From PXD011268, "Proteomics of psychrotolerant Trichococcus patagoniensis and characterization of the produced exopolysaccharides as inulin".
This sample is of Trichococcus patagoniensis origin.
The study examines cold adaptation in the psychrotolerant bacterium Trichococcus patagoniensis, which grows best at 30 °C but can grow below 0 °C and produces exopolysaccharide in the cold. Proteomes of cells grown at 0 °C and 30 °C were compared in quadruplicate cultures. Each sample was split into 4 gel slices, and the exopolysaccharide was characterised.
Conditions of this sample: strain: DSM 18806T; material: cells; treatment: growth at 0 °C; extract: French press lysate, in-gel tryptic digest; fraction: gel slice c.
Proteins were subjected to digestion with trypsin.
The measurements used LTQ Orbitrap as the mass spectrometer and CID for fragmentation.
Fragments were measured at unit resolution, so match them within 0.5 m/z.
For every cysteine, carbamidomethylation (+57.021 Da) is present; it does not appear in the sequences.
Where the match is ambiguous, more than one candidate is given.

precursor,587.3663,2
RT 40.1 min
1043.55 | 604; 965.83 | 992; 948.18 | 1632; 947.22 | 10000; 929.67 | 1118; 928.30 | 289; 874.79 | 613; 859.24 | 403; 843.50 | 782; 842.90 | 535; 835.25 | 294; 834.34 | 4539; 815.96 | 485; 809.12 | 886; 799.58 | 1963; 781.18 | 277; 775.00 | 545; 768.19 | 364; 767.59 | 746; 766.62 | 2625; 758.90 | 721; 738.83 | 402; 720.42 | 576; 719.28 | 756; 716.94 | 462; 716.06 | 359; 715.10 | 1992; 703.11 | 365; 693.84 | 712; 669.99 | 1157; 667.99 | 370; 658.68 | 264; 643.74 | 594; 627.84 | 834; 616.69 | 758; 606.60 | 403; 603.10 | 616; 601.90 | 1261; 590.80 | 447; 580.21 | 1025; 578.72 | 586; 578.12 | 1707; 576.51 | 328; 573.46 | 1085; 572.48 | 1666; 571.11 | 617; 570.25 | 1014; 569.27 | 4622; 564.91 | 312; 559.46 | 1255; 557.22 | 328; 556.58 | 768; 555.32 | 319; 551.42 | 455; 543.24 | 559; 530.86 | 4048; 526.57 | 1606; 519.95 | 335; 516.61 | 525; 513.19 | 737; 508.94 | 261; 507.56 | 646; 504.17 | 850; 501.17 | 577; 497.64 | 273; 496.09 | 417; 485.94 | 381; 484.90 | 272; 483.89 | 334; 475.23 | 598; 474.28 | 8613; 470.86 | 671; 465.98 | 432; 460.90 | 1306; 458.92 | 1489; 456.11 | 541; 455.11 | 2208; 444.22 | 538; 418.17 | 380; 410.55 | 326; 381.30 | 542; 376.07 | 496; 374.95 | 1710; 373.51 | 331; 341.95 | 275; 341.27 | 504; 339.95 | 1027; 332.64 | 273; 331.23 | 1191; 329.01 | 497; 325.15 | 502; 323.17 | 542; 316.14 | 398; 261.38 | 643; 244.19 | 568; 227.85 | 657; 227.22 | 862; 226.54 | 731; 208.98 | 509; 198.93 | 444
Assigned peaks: 198.93 a2; 208.98 b2-H2O; 339.95 b3; 455.11 b4; 456.11 b4 isotope; 458.92 y4; 474.28 y8^2+; 530.86 y9^2+; 578.12 parent-H2O^2+; 601.90 b5; 715.10 b6; 716.06 b6 isotope; 719.28 y6; 834.34 y7; 835.25 y7 isotope; 947.22 y8; 948.18 y8 isotope
Possible sequences:
1) LLLDFIKPSK, very high, 99%
Chemical formula: C57H96N12O14
Calculated monoisotopic mass: 1172.7169 Da
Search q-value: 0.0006
Protein: ABC-2 type transport system ATP-binding protein (C8U37_111100, A0A2T5IJL6)
Location: 48-57
Protein's organism: Trichococcus patagoniensis
Measured neutral mass: 1172.718 Da
Stretches of unproven order: K7-K10